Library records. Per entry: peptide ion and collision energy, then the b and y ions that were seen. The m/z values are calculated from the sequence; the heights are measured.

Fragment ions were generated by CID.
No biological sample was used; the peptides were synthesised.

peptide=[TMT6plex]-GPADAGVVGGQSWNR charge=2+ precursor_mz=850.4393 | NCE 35
	287.192   5 b1
	384.244   1 b2
	455.282   5 b3
	475.241   1 y3
	562.273   3 y4
	570.308   85 b4
	641.346   6 b5
	690.332   1 y5
	698.367   11 b6
	747.353   4 y6
	797.435   23 b7
	804.375   18 y7
	896.504   17 b8
	903.443   14 y8
	953.525   6 b9
	1002.512   4 y9
	1010.547   3 b10
	1059.533   13 y10
	1130.570   100 y11
	1138.605   8 b11
	1225.637   4 b12
	1245.597   5 y12
	1411.717   1 b13
	1413.687   10 y14
	1525.760   6 b14

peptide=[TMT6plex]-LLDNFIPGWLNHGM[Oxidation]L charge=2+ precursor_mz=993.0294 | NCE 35
	343.254   16 b1
	456.338   21 b2
	473.218   5 y4
	571.365   21 b3
	587.261   4 y5
	650.829   2 y11^2+
	685.408   4 b4
	700.345   5 y6
	707.850   4 y12^2+
	765.364   40 y13^2+
	821.906   16 y14^2+
	825.454   7 b12^2+
	832.477   20 b5
	853.964   11 b13^2+
	886.424   8 y7
	927.482   100 b14^2+
	943.445   22 y8
	945.561   51 b6
	1040.498   27 y9
	1042.613   9 b7
	1099.635   4 b8
	1153.582   2 y10
	1285.714   7 b9
	1300.651   1 y11
	1398.798   5 b10
	1414.694   11 y12
	1512.841   6 b11
	1529.721   11 y13
	1642.805   12 y14

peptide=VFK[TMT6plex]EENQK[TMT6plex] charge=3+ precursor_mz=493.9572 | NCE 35
	247.144   12 b2
	252.671   6 y2^2+
	302.705   13 b3^2+
	309.692   24 y3^2+
	367.226   12 b4^2+
	374.214   6 y4^2+
	376.276   91 y1
	431.747   40 b5^2+
	438.735   12 y5^2+
	504.334   49 y2
	552.798   14 b7^2+
	604.402   19 b3
	617.364   67 y6^2+
	618.377   100 y3
	690.898   4 y7^2+
	733.445   12 b4
	747.420   10 y4
	862.487   20 b5
	876.462   2 y5
	976.530   2 b6

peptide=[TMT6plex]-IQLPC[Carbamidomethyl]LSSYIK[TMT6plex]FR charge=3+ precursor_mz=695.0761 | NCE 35
	322.187   2 y2
	343.254   19 b1
	396.768   1 y4^2+
	471.313   38 b2
	478.300   5 y5^2+
	521.816   5 y6^2+
	565.332   6 y7^2+
	584.397   56 b3
	621.874   12 y8^2+
	679.445   12 y3
	681.450   4 b4
	701.889   2 y9^2+
	750.416   100 y10^2+
	792.529   11 y4
	806.958   33 y11^2+
	841.480   19 b5
	870.987   48 y12^2+
	881.521   22 b11^2+
	954.564   25 b6
	955.593   33 y5
	1041.596   4 b7
	1042.625   9 y6
	1128.628   4 b8
	1129.657   15 y7
	1242.741   4 y8
	1291.692   2 b9
	1402.771   1 y9
	1404.776   2 b10
	1499.824   15 y10

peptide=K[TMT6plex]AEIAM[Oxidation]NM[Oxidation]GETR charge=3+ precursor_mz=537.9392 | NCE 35
	175.119   3 y1
	276.167   8 y2
	336.218   42 b4^2+
	362.158   7 y6^2+
	371.737   13 b5^2+
	405.209   20 y3
	429.302   5 b2
	435.676   7 y7^2+
	445.254   18 b6^2+
	462.231   12 y4
	471.194   22 y8^2+
	502.276   11 b7^2+
	527.736   8 y9^2+
	558.345   15 b3
	575.794   10 b8^2+
	592.258   1 y10^2+
	604.304   4 b9^2+
	609.266   4 y5
	668.826   19 b10^2+
	671.429   100 b4
	719.349   7 b11^2+
	723.309   14 y6
	742.466   9 b5
	870.344   8 y7
	889.501   1 b6
	941.382   5 y8

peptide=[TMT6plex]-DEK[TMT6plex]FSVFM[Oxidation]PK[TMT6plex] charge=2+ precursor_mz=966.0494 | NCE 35
	345.197   7 b1
	376.276   9 y1
	473.328   71 y2
	474.240   20 b2
	620.364   8 y3
	656.371   4 b7^2+
	729.889   26 b8^2+
	767.432   14 y4
	778.415   1 b9^2+
	793.954   100 y9^2+
	831.498   12 b3
	866.501   3 y5
	953.533   5 y6
	978.566   12 b4
	1065.598   8 b5
	1100.601   6 y7
	1164.667   22 b6
	1311.735   29 b7
	1457.859   4 y8
	1458.770   44 b8
	1586.902   5 y9

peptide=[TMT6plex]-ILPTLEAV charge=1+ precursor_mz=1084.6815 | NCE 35
	343.254   8 b1
	456.338   24 b2
	553.391   2 b3
	629.350   5 y6
	654.439   8 b4
	742.435   8 y7
	767.523   14 b5
	896.565   38 b6
	967.603   100 b7

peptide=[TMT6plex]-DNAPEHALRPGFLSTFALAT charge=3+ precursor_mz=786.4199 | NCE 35
	617.331   15 b9^2+
	824.444   8 b13^2+
	867.960   4 b14^2+
	918.484   12 b15^2+
	992.018   19 b16^2+
	1027.546   100 y10
	1084.078   50 b18^2+

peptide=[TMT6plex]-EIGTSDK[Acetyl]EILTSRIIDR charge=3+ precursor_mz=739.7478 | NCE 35
	359.213   8 b1
	403.230   2 y3
	472.297   5 b2
	501.769   3 b7^2+
	516.314   3 y4
	529.318   3 b3
	543.835   16 y9^2+
	566.290   3 b8^2+
	608.356   1 y10^2+
	622.832   2 b9^2+
	630.366   3 b4
	679.374   1 b10^2+
	693.409   45 y11^2+
	717.398   6 b5
	729.898   4 b11^2+
	750.923   1 y12^2+
	773.414   2 b12^2+
	832.425   23 b6
	844.963   5 y14^2+
	851.465   8 b13^2+
	873.473   8 y15^2+
	908.007   4 b14^2+
	930.015   14 y16^2+
	964.549   8 b15^2+
	973.579   3 y8
	1002.531   2 b7
	1022.062   100 b16^2+
	1131.573   10 b8
	1244.657   2 b9

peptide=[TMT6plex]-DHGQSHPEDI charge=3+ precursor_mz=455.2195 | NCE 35
	241.632   12 b2^2+
	247.129   14 y2
	270.142   4 b3^2+
	334.172   10 b4^2+
	345.197   12 b1
	376.171   2 y3
	377.688   2 b5^2+
	413.190   2 y7^2+
	441.701   4 y8^2+
	473.224   49 y4
	482.256   14 b2
	510.231   4 y9^2+
	539.278   4 b3
	559.265   43 b8^2+
	616.778   100 b9^2+
	667.336   8 b4
	697.315   6 y6
	754.368   6 b5
	882.395   4 y8
	891.427   4 b6

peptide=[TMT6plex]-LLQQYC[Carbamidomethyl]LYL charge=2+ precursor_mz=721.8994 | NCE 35
	295.165   29 y2
	343.254   6 b1
	456.338   6 b2
	568.280   18 y4
	584.397   6 b3
	712.456   65 b4
	875.519   18 b5
	1035.549   18 b6
	1148.634   100 b7

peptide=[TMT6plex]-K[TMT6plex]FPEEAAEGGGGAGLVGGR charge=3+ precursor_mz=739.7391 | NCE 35
	289.162   4 y3
	294.218   5 b1^2+
	367.752   10 b2^2+
	388.230   5 y4
	416.278   2 b3^2+
	480.800   38 b4^2+
	493.754   1 y12^2+
	501.314   3 y5
	545.321   84 b5^2+
	558.336   16 y6
	580.839   55 b6^2+
	587.428   13 b1
	616.358   72 b7^2+
	629.373   7 y7
	680.879   100 b8^2+
	686.394   11 y8
	709.390   39 b9^2+
	743.416   3 y9
	766.411   14 b11^2+
	794.922   24 b12^2+
	800.437   24 y10
	830.441   17 b13^2+
	831.549   4 b3
	857.459   82 y11
	858.951   53 b14^2+
	915.494   10 b15^2+
	960.592   3 b4
	965.028   12 b16^2+
	986.501   35 y12
	993.538   4 b17^2+
	1022.049   12 b18^2+
	1057.538   21 y13
	1089.635   4 b5
	1128.576   16 y14
	1160.672   4 b6
	1231.709   4 b7
	1257.618   8 y15
	1360.751   2 b8
	1386.661   1 y16
	1483.714   7 y17
	1630.782   2 y18